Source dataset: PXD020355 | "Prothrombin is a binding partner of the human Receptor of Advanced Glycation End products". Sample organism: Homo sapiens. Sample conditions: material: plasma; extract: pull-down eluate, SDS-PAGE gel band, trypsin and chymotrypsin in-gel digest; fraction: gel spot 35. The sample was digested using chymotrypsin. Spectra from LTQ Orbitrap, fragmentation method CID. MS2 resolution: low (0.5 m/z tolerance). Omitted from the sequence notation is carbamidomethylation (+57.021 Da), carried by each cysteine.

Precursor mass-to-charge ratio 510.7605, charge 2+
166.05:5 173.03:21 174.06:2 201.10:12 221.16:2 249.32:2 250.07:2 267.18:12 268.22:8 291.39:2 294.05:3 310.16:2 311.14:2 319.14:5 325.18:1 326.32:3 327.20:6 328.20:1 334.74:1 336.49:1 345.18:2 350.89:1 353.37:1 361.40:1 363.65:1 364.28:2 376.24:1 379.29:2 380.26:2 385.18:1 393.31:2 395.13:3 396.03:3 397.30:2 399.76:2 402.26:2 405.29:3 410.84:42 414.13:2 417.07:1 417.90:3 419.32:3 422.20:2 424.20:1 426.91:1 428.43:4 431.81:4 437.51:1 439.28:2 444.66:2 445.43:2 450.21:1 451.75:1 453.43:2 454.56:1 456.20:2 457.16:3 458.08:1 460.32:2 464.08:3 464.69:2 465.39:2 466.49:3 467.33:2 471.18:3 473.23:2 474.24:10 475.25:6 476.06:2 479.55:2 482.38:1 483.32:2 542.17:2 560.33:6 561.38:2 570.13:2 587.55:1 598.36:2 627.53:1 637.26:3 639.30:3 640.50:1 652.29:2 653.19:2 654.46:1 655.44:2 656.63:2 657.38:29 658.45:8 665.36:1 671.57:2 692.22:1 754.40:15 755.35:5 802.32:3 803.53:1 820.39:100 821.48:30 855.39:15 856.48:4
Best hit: SIYPHGVTF
Confidence in the match: 0.99
Other contenders: n/a
PTMs: none; Calculated monoisotopic mass: 1019.5076 Da; Precursor mass error: -1.2 ppm; Cleavages seen: 7 of 8; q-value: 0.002; Residues the ladder does not order: S1-I2
Peak identities:
m/z 166.05: y(1)
m/z 173.03: a(2)
m/z 201.10: b(2)
m/z 267.18: y(2)
m/z 364.28: b(3)
m/z 405.29: y(4)-H2O
m/z 410.84: y(7) 2+
m/z 560.33: y(5)
m/z 561.38: y(5) isotope
m/z 598.36: b(5)
m/z 637.26: b(6)-H2O
m/z 639.30: y(6)-H2O
m/z 640.50: y(6)-H2O isotope
m/z 655.44: b(6)
m/z 657.38: y(6)
m/z 658.45: y(6) isotope
m/z 754.40: b(7)
m/z 755.35: b(7) isotope
m/z 802.32: y(7)-H2O
m/z 820.39: y(7)
m/z 821.48: y(7) isotope
m/z 855.39: b(8)
m/z 856.48: b(8) isotope